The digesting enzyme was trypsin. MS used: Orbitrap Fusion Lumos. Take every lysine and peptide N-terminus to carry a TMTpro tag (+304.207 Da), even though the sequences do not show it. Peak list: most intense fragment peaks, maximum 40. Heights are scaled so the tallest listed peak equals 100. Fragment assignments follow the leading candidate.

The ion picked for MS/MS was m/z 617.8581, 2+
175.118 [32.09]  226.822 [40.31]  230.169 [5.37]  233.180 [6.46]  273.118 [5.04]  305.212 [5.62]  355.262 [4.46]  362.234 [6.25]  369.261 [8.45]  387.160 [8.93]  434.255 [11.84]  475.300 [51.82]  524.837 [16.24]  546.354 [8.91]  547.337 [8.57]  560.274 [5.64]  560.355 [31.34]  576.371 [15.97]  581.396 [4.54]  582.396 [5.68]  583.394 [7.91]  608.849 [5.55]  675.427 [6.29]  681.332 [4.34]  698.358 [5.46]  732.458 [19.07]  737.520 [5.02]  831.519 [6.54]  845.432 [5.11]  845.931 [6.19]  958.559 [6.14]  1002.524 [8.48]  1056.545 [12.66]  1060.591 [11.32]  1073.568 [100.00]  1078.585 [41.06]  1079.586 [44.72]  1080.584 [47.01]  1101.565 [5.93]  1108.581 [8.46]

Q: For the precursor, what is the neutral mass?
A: Mass (neutral) 1233.702 Da, computed as (m/z − 1.00728) × 2.

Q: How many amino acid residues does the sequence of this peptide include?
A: Length: 9 residues.

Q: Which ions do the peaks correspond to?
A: 175.118 = y1, 732.458 = b5, 576.371 = b3, 1060.591 = b8, 387.160 = y3-NH3, 831.519 = b6, 675.427 = b4, 362.234 = b1, 560.274 = y5, 305.212 = intact tag, 608.849 = p-H2O++, 273.118 = y2-NH3

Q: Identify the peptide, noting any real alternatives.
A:
  GLTVGVNDR (confidence 99%)

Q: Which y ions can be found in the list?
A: y1 and y5.

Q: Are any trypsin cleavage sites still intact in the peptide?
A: No.

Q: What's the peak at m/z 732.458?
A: For m/z 732.458, the assignment is b5: the first 5 residues (GLTVG), charge 1+.

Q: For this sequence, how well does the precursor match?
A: The calculated m/z equals 617.8574; accordingly, the error equals +1.2 ppm.